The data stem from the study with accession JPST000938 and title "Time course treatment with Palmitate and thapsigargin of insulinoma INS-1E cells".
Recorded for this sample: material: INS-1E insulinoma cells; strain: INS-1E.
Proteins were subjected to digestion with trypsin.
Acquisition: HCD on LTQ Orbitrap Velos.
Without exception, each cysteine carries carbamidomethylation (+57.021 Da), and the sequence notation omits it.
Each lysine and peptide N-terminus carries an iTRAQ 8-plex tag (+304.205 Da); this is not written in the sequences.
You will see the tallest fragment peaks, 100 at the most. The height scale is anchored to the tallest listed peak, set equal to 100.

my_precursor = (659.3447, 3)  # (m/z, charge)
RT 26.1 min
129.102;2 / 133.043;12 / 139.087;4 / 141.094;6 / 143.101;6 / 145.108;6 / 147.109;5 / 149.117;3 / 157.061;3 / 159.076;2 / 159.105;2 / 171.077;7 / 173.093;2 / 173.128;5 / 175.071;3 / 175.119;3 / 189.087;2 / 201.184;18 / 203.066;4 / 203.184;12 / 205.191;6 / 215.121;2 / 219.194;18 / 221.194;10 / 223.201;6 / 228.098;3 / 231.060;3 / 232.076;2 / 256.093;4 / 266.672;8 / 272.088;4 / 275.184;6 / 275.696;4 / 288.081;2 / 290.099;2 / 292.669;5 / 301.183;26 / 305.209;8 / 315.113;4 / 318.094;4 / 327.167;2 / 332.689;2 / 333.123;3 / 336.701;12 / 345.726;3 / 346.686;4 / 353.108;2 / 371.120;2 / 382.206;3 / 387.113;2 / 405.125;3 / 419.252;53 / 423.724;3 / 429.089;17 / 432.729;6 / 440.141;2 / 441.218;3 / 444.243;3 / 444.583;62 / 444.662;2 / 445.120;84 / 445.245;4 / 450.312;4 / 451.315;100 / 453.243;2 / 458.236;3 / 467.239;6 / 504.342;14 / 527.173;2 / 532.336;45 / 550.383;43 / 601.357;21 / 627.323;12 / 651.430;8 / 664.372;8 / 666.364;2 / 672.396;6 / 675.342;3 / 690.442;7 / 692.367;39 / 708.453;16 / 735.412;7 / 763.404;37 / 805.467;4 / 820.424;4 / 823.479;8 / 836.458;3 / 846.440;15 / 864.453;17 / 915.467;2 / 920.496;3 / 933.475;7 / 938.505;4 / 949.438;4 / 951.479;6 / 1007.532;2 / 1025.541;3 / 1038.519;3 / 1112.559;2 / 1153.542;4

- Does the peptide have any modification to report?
  Nope.

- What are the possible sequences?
  NLCATSSDDGTVK - near certain

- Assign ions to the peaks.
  {"immonium C(cam)": 133.043, "internal SS-H2O": 157.061, "internal GT": 159.076, "internal TS-H2O": 171.077, "internal AT": 173.093, "internal SS": 175.071, "internal TS": 189.087, "internal SD": 203.066, "internal DD": 231.060, "internal CA": 232.076, "internal SSD-H2O": 272.088, "y2++": 275.696, "internal DDG": 288.081, "internal SSD": 290.099, "cleaved tag": 305.209, "internal CAT-H2O": 315.113, "internal SDD": 318.094, "internal CAT": 333.123, "y4-H2O++": 345.726, "internal SSDD": 405.125, "b1+": 419.252, "y1+": 451.315, "a2+": 504.342, "b2+": 532.336, "y2+": 550.383, "y3+": 651.430, "a3+": 664.372, "b3-NH3+": 675.342, "y4-H2O+": 690.442, "b3+": 692.367, "y4+": 708.453, "a4+": 735.412, "b4+": 763.404, "y5-H2O+": 805.467, "y5+": 823.479, "a5+": 836.458, "b5-H2O+": 846.440, "b5+": 864.453, "y6-H2O+": 920.496, "b6-H2O+": 933.475, "y6+": 938.505, "b6+": 951.479, "y7-H2O+": 1007.532, "y7+": 1025.541, "b7+": 1038.519, "y8+": 1112.559, "b8+": 1153.542}

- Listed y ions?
  y1, y2, y3, y4, y5, y6, y7 and y8.

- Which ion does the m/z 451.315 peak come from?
  Ion y1+ is the peak at m/z 451.315: the last residue (K), charge 1+.

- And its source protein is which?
  Gem-associated protein 5 (Gemin5, D3ZGD0, Rattus norvegicus), residues 80 to 92.